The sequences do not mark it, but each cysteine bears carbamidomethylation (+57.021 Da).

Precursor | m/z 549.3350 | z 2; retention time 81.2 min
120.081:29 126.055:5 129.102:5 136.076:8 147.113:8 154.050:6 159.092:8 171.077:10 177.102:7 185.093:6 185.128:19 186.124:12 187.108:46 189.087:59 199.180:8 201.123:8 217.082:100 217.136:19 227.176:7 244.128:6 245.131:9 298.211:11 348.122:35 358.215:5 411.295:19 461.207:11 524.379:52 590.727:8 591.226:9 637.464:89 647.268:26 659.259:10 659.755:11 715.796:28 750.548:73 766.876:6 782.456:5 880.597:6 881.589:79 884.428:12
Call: SEMLLLLLR[+10.0083] (prob. 99%)
Elemental formula: C43[13C]6H90N8[15N]4O13S
Calculated monoisotopic mass: 1096.6554 Da
Error: +0.1 ppm
Bonds covered: 7 of 8
Organism: Homo sapiens
Marked peaks: 185.128 [y1]; 189.087 [a2]; 199.180 [internal LL-CO]; 217.082 [b2]; 217.136 [internal ML-CO]; 227.176 [internal LL]; 245.131 [internal ML]; 298.211 [y2]; 348.122 [b3]; 358.215 [internal MLL]; 411.295 [y3]; 461.207 [b4]; 524.379 [y4]; 637.464 [y5]; 750.548 [y6]; 782.456 [b7-H2O]; 881.589 [y7]

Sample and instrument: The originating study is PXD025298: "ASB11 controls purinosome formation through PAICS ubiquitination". Species of origin: Homo sapiens. Experimental condition: material: kidney cells; treatment: proteasome inhibitor MG132; dose: 1 mM; time: 16 hours; medium: SILAC DMEM with 10% dialyzed fetal bovine serum; extract: K-ε-GG ubiquitin remnant peptide enrichment; method: SILAC (heavy Arg10/Lys6 vs light), Orbitrap Elite; silac mix: ASB11 overexpression (heavy) vs empty vector (light). The digestion used trypsin. Fragmentation technique: HCD.